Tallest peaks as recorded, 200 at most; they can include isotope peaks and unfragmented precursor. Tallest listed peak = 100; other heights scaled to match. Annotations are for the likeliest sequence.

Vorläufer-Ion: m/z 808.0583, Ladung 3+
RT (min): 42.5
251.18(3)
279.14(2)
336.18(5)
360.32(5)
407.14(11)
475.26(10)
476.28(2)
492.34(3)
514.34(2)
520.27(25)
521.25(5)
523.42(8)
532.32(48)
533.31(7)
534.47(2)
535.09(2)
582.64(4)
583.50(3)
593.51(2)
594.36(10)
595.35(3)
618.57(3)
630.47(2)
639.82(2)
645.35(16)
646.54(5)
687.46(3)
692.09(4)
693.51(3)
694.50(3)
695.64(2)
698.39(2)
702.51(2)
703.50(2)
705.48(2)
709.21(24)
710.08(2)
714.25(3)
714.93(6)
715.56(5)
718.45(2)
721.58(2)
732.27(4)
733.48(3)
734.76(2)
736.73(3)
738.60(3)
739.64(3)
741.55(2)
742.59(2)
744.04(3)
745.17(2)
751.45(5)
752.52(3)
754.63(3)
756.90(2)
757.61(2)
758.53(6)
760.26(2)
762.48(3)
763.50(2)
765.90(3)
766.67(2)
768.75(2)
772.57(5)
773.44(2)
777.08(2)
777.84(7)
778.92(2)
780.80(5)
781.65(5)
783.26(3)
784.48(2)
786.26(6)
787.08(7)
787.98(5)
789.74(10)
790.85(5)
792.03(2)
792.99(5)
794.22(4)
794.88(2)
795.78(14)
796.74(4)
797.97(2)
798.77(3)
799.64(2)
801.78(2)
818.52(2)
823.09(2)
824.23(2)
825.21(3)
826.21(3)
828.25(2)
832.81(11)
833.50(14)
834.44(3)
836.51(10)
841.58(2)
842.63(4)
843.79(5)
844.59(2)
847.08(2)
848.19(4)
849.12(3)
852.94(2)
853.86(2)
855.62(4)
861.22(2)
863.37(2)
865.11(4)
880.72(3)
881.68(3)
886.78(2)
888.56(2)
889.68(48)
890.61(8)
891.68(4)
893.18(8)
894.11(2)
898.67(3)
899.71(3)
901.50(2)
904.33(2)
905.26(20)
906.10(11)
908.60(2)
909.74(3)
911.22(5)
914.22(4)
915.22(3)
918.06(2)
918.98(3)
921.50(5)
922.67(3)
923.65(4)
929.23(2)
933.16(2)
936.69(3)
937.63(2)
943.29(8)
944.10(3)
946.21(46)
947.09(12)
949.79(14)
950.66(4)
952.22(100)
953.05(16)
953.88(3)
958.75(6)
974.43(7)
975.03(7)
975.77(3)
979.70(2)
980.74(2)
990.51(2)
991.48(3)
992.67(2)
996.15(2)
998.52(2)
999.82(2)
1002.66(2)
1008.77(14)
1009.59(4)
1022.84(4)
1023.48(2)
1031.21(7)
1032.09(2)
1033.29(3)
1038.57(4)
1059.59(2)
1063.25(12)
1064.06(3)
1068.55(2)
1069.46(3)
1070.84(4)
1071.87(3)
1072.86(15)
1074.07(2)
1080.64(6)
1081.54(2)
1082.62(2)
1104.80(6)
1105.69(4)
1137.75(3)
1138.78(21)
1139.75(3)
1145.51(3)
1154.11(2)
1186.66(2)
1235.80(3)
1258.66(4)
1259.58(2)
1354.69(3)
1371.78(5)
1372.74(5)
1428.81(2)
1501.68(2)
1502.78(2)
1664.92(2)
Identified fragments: y16++ 952.22; y5 532.32; b15++ 889.68; b16++ 946.21; b5 520.27; b20++ 1138.78; y6 645.35; y19++ 1072.86; y17++ 1008.77; b14++ 832.81; b4 407.14; y4 475.26; y5 isotope 533.31; y7 758.53; y6 isotope 646.54; y3 360.32; b5 isotope 521.25; b3 336.18; y8 921.50; b12 1354.69; y8 isotope 922.67; b13 1501.68; y4 isotope 476.28; b13 isotope 1502.78
Possible sequences:
1. DYGAIPLYNDTMFYLLGDNVK - 0.99
Formula: C112H164N24O34S | Matched intensity: 38% | Cleavages seen: 12 of 20 | Measured neutral mass: 2421.153 Da | Residues the ladder does not order: D1-Y2, P6-M12, N19-V20

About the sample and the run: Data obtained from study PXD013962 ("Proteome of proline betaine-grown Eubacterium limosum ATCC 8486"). Sampled organism(s): Eubacterium limosum. Recorded for this sample: strain: ATCC 8486; material: cells; medium: defined medium with 50 mM proline betaine; treatment: growth substrate proline betaine. Peptides were produced with trypsin as the protease. Instrument used: Orbitrap Fusion. The fragment scans are low resolution (about ±0.5 m/z).